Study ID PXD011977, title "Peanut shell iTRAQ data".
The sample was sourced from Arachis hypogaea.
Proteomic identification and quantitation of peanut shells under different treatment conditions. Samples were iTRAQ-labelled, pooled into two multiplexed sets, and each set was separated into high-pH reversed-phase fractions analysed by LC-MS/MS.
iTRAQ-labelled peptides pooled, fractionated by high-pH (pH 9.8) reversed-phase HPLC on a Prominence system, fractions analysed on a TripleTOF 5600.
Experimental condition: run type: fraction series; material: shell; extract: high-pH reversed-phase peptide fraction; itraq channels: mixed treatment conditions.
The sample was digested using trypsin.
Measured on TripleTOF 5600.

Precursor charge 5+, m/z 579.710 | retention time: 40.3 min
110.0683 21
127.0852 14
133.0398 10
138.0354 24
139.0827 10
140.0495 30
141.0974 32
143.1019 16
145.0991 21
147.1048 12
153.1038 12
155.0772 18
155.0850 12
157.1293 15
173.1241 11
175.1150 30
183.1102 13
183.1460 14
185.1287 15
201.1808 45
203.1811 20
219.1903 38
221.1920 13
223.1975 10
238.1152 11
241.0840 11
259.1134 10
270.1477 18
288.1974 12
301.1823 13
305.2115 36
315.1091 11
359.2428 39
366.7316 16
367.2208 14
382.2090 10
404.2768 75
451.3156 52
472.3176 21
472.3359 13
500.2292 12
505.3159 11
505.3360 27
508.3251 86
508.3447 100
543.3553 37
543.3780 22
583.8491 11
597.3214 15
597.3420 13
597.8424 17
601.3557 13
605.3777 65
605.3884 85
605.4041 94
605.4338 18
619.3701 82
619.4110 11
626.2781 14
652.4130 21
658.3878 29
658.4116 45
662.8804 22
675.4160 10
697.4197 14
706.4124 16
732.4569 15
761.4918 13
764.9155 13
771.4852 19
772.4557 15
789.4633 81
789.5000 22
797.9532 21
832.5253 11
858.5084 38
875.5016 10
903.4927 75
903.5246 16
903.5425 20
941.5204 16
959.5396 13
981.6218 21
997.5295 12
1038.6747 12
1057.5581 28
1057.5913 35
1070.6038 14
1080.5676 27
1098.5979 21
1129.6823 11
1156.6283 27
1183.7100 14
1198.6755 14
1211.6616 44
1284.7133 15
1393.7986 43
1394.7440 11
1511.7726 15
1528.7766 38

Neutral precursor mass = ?
2893.514 Da, from (m/z − 1.00728) × 5.

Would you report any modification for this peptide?
Yes. Modification entry: an iTRAQ 8-plex tag on the N-terminus and carbamidomethylation on C14.

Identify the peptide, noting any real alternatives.
(+304.21)-VTFHNPGVQEDPAC(+57.02)GPLLDAIAIR
Estimated confidence: confident
Runners-up: none

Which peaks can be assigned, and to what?
y2 (288.20), cleaved tag (305.21), y3 (359.24), internal PGVQ (382.21), b1 (404.28), y4 (472.32), internal TFHN (500.23), b2 (505.34), y5 (543.36), internal PGVQED (626.28), y6 (658.39), y7 (771.49), b4 (789.46), a5 (875.50), b5 (903.49), y9 (981.62), b7 (1057.56), b8 (1156.63), y11 (1198.68), b9 (1284.71), b11-NH3 (1511.77), b11 (1528.78)

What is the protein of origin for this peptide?
DUF642 domain-containing protein (Ahy_B08g091074, A0A444Y1E4), residues 162 to 185 (shared; other genes: 1).

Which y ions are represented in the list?
y2, y3, y4, y5, y6, y7, y9 and y11.

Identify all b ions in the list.
b1, b2, b4, b5, b7, b8, b9 and b11.